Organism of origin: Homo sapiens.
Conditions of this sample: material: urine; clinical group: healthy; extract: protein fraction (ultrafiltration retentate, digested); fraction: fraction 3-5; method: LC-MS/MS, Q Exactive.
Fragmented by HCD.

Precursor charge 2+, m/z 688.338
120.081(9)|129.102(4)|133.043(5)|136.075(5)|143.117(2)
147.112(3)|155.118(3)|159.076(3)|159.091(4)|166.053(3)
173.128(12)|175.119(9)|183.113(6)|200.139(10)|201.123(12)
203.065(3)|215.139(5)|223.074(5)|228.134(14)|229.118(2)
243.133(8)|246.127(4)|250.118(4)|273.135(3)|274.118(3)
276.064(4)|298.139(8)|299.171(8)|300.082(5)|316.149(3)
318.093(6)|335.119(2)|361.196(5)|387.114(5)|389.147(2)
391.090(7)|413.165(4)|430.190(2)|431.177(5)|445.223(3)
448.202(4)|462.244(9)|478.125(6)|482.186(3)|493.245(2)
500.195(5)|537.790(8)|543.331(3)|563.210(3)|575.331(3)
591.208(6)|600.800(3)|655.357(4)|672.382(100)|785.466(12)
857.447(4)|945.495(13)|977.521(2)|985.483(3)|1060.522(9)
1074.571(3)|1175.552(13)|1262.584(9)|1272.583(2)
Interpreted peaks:
y1	175.12
y2	361.20
y3	462.24
y4	575.33
y5	672.38
y6	785.47
y7	945.50
y8	1060.52
y9	1175.55
y10	1262.58
b2	201.12
b3	316.15
b4	431.18
b5	591.21
y3-NH3	445.22
y5-NH3	655.36
b2-H2O	183.11
b3-H2O	298.14
b4-H2O	413.17
a2	173.13
a5	563.21
internal SD	203.07
internal LT	215.14
internal DC[+57.0215]	276.06
internal SDD-H2O	300.08
internal SDD	318.09
internal DC[+57.0215]I	389.15
internal DDC[+57.0215]	391.09
internal SDDC[+57.0215]	478.13
imm C(cam)	133.04
imm W	159.09
Best candidate: LSDDC[+57.0215]IPLTWR
ID confidence: 0.99
Mods: carbamidomethylation on C5
Elemental formula: C60H94N16O19S
Calculated monoisotopic mass: 1374.6602 Da
Precursor neutral mass: 1374.661 Da